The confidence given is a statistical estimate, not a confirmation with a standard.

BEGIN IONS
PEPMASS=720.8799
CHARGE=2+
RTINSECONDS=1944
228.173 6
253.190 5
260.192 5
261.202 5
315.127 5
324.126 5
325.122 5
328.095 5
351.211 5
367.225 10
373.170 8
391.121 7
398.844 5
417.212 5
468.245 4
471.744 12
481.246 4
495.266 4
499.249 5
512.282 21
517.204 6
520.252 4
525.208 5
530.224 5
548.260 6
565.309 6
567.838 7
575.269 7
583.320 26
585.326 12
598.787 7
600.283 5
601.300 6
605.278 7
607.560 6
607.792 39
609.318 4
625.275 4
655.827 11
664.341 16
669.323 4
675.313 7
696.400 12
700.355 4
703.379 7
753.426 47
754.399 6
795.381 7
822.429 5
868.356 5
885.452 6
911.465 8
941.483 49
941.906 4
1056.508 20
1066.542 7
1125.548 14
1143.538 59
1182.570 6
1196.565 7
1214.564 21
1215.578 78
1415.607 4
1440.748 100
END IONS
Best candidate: LLASDGMGLAHDLK 0.99
Molecular formula: C62H105N17O20S
Share of listed intensity explained: 61%
Cleavages seen: 11 of 13
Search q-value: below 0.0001
Residues the ladder does not order: G6-M7, L13-K14
Ions assigned:
260.192,y(2)
512.282,y(4)
583.320,y(5)
696.400,y(6)
753.426,y(7)
941.483,y(9)
1056.508,y(10)
1143.538,y(11)
1214.564,y(12)
607.792,y(12)^2
664.341,y(13)^2
1066.542,b(11)
565.309,y(5)-H2O
520.252,y(10)-NH3^2
1125.548,y(11)-H2O
1196.565,y(12)-H2O
598.787,y(12)-H2O^2
655.827,y(13)-NH3^2
367.225,b(4)-H2O
911.465,b(10)-H2O
1440.748,prec
324.126,int(AHD)

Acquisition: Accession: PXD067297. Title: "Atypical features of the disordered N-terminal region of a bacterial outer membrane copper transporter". organism=Caulobacter vibrioides NA1000. The sample: strain: NA1000; medium: PYE. Digest: trypsin. The instrument in this experiment was timsTOF Pro.